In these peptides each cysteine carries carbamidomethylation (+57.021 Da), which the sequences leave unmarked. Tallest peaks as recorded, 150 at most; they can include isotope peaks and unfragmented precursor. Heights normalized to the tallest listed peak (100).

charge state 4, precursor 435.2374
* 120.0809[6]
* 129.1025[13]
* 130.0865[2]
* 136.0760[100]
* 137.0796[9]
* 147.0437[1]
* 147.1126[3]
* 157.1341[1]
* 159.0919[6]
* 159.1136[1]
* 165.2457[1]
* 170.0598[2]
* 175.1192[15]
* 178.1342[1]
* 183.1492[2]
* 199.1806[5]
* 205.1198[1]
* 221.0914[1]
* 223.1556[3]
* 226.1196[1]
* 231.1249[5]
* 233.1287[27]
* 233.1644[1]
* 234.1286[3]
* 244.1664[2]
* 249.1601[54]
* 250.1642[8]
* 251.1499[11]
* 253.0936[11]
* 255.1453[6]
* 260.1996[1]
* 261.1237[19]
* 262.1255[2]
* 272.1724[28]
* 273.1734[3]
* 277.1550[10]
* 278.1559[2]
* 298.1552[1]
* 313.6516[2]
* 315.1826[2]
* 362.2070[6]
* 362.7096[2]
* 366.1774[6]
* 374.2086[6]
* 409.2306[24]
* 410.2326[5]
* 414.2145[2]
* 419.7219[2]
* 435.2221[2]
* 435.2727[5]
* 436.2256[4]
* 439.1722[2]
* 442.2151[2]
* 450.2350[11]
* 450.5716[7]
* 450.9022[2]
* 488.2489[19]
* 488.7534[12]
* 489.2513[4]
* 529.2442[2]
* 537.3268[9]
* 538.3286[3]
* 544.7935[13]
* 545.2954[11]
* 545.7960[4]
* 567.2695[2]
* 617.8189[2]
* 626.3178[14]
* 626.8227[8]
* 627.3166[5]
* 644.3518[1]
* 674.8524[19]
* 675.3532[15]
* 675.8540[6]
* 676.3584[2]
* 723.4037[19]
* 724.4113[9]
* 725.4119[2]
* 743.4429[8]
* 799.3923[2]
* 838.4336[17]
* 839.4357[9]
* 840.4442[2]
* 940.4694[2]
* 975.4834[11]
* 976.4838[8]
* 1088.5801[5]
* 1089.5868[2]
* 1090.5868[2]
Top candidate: IYLPYLHDWKHPR
ID confidence: 99%
PTMs: none
Share of listed intensity explained: 88%
Backbone bonds with an ion: 11 of 12
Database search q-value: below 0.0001
Measured neutral mass: 1736.920 Da
Residues the ladder does not order: I1-Y2
Explained peaks: Y immonium (136.0760); a2 (249.1601); y2 (272.1724); internal PY-CO (233.1287); y3 (409.2306); y7++ (488.2489); internal PY (261.1237); y5 (723.4037); y10++ (674.8524); y6 (838.4336); y1 (175.1192); y10++ M+1 (675.3532); y9++ (626.3178); y8++ (544.7935); y7++ M+1 (488.7534); y8++ M+1 (545.2954); y10+++ (450.2350); y7 (975.4834); internal HD (253.0936); internal LH (251.1499); b2 (277.1550); y6 M+1 (839.4357); y4 (537.3268); y5 M+1 (724.4113); Y immonium M+1 (137.0796); y7 M+1 (976.4838); y9++ M+1 (626.8227); a2 M+1 (250.1642); y10+++ M+1 (450.5716); W immonium (159.0919); internal LHD (366.1774); internal YLP (374.2086); y2-NH3 (255.1453); y10++ M+2 (675.8540); y5++ (362.2070); y3 M+1 (410.2326); y8 (1088.5801); y8++ M+2 (545.7960); y7++ M+2 (489.2513); y4 M+1 (538.3286); y2 M+1 (273.1734); internal LH-CO (223.1556); y10+++ M+2 (450.9022); y5 M+2 (725.4119); y6++ (419.7219); internal PY M+1 (262.1255); y8 M+1 (1089.5868); b2 M+1 (278.1559); y10++ M+3 (676.3584); internal YLHD (529.2442); internal YLH (414.2145); y6 M+2 (840.4442); internal HDWK (567.2695); y8 M+2 (1090.5868); y5++ M+1 (362.7096); internal HDW (439.1722); y9-NH3++ (617.8189); internal WK (315.1826); y3++ (205.1198)

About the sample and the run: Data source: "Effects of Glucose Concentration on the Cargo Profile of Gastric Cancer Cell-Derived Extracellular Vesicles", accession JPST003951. Derived from Mus musculus. Recorded for this sample: strain: GAN-KP gastric cancer cells; material: extracellular vesicles from conditioned medium. The digest was prepared with trypsin. Instrument for these spectra: Q Exactive.